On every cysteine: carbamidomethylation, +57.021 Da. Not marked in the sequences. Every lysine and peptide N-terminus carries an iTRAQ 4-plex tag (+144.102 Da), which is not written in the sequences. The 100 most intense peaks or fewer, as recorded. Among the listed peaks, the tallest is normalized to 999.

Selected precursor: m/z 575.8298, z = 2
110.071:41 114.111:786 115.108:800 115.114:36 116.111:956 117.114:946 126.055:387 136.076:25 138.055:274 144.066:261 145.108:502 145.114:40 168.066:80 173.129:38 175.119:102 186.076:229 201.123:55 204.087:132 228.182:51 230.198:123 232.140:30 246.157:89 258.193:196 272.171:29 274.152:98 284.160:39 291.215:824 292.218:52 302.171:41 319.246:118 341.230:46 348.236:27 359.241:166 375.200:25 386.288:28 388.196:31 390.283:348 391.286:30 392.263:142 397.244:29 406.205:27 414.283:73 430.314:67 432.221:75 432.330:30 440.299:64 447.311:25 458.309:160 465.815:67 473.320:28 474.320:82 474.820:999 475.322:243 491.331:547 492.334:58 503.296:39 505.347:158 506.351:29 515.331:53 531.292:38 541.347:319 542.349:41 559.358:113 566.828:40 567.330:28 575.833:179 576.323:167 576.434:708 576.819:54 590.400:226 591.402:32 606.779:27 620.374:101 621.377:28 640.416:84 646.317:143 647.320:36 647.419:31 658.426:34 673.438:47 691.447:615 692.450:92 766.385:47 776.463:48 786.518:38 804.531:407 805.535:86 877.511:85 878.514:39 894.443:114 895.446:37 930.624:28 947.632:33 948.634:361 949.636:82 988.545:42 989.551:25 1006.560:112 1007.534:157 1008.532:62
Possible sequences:
1. ETGVDLTK - 0.99
Calculated monoisotopic mass: 1149.6485 Da
Intensity explained: 39%
Bonds covered: 7 of 7
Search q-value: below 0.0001
Source protein: Stress-70 protein, mitochondrial (Hspa9, P38647)
Residues: 293-300
Organism: Mus musculus
Neutral mass: 1149.645 Da
Order not shown by the fragments: none
Assignments:
ion	m/z
reporter	114.11
reporter	115.11
reporter	115.11
reporter	116.11
reporter	117.11
tag ion	145.11
a1	246.16
b1	274.15
y1	291.22
y1 M+1	292.22
b2	375.20
y2	392.26
b3	432.22
a4	503.30
y3	505.35
y3 M+1	506.35
b4	531.29
prec-H2O++	566.83
prec-H2O++ M+1	567.33
prec++	575.83
y4	620.37
y4 M+1	621.38
b5	646.32
b5 M+1	647.32
y6	776.46
y7	877.51
y7 M+1	878.51

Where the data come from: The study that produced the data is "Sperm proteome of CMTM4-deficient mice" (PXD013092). This sample is of Mus musculus origin. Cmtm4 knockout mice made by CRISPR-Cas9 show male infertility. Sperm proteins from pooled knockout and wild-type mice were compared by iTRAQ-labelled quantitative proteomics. Sample conditions: material: sperm; itraq mix: Cmtm4 knockout and wild type. Proteins were digested with trypsin. The instrument was Q Exactive.